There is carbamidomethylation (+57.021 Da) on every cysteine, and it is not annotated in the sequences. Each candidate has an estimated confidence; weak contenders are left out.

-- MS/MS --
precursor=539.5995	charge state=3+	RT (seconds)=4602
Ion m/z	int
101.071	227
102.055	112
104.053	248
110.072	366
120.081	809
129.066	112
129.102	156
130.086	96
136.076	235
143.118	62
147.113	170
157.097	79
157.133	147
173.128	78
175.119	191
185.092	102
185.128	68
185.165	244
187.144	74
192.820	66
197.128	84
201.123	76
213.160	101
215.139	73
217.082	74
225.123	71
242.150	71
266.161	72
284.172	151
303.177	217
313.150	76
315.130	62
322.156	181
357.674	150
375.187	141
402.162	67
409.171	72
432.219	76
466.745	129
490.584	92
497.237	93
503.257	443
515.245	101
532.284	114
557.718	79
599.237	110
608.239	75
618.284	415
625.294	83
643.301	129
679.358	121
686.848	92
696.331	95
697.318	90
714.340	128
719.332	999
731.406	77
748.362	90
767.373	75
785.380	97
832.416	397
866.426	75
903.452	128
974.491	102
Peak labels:
ion	m/z
y1	175.119
y2	303.177
y3	432.219
y4	503.257
y5	618.284
y6	719.332
y7	832.416
y8	903.452
y9	974.491
b3	315.130
b4	402.162
b5	515.245
b6	643.301
b7	714.340
b8	785.380
b5-H2O	497.237
b6-H2O	625.294
b7-H2O	696.331
b7-NH3	697.318
b8-H2O	767.373
a1	101.071
AI-CO internal	157.133
SL-CO internal	173.128
AI internal	185.128
IT-CO internal	187.144
IT-H2O internal	197.128
SL internal	201.123
IT internal	215.139
TD internal	217.082
LQ internal	242.150
imm. E	102.055
Putative peptide: QN[Deamidated]ASLQAAITDAEQR
Probability correct: 90%
Lower-ranked matches: Q[Deamidated]NASLQAAITDAEQR (prob. 10%)
Localization is not certain.
Modifications: deamidation on N2
Molecular formula: C65H109N21O27
Theoretical neutral mass: 1615.7802 Da
Mass error: -2.2 ppm
Explained intensity: 51%
Species: Homo sapiens
Order not fixed by the main ion series: Q1-A3

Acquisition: Organism of origin: Homo sapiens. Sample conditions: material: saliva; clinical group: healthy; fraction: 8. The proteins underwent trypsin digestion. For these spectra the fragmentation method was HCD.